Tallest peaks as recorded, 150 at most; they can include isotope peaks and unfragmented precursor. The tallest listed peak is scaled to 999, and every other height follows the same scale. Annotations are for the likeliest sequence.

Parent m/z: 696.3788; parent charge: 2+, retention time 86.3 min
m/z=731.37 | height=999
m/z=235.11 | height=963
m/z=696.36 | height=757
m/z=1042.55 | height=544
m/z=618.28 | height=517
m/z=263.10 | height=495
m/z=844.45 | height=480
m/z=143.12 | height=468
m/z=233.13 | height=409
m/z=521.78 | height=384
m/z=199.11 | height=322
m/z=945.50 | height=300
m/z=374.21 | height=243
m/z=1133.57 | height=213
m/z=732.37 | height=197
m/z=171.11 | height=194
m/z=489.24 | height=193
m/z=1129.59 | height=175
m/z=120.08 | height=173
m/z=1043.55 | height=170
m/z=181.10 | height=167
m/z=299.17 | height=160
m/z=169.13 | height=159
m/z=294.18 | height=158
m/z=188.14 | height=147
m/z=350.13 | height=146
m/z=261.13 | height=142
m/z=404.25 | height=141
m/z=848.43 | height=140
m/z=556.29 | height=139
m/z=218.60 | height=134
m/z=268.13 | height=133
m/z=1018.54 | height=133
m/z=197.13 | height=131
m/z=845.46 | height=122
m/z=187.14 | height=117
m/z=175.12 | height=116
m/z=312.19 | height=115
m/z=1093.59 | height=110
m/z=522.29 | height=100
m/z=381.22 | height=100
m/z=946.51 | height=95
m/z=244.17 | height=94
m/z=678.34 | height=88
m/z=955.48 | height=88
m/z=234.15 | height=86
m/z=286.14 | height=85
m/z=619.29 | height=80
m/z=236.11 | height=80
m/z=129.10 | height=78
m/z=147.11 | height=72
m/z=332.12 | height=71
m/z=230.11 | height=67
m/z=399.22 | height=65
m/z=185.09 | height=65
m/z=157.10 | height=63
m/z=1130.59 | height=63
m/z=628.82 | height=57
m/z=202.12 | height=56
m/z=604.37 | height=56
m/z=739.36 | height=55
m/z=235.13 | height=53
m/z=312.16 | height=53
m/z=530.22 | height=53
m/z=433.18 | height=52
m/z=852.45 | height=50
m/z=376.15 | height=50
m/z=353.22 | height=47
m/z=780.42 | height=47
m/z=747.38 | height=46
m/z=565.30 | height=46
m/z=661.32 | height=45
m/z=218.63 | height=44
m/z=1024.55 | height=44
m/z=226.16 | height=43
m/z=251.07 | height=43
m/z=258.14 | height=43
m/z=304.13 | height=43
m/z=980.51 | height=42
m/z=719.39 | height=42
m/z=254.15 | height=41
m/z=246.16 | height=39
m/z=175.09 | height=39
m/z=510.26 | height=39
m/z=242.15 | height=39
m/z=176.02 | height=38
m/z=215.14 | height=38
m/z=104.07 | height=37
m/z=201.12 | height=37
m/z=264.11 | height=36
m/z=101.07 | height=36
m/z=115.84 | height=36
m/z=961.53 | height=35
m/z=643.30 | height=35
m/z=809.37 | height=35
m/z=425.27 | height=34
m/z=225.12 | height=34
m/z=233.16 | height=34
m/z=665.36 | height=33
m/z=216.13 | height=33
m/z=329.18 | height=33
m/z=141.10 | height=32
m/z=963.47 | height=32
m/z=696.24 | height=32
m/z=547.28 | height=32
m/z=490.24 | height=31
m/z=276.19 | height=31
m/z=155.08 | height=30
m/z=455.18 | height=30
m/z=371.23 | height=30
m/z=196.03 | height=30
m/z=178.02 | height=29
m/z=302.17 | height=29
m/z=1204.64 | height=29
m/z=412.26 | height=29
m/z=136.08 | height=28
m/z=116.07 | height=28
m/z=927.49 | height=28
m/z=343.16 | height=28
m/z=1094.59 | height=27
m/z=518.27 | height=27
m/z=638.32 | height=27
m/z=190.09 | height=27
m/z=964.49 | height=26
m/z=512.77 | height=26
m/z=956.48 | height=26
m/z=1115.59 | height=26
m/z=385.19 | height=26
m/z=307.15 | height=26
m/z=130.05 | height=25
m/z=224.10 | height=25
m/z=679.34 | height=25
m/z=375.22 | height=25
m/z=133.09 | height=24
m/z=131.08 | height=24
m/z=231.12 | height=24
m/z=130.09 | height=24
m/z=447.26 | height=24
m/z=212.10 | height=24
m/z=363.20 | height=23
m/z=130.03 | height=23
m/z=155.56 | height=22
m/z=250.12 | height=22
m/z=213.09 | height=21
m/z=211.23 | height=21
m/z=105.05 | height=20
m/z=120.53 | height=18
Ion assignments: 147.11 y1 +K | 510.26 y4 +SFE | 638.32 y5 +Q | 739.36 y6 +T | 852.45 y7 +L | 980.51 y8 +Q | 1093.59 y9 +I | 171.11 b1 +[Carbamidomethyl]-I | 299.17 b2 +Q | 412.26 b3 +I | 129.10 y1-H2O | 130.09 y1-NH3 | 258.14 y2-H2O | 963.47 y8-NH3 | 1204.64 y10-NH3 | 143.12 a1 | 101.07 imm. Q | 120.08 imm. F | 1094.59 y9 M+1
ID: [Carbamidomethyl]-IQIQLTQSFEK (about even, 40%)
Observed mass: 1390.743 Da

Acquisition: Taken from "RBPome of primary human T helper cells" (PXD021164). The sample analysed here came from Homo sapiens. Sample details: material: induced regulatory CD4+ T cells; treatment: UV crosslinking; extract: oligo-dT RNA interactome capture eluate, RNase treated. The sample was digested using trypsin. Spectra were acquired by HCD fragmentation; the instrument was Q Exactive HF.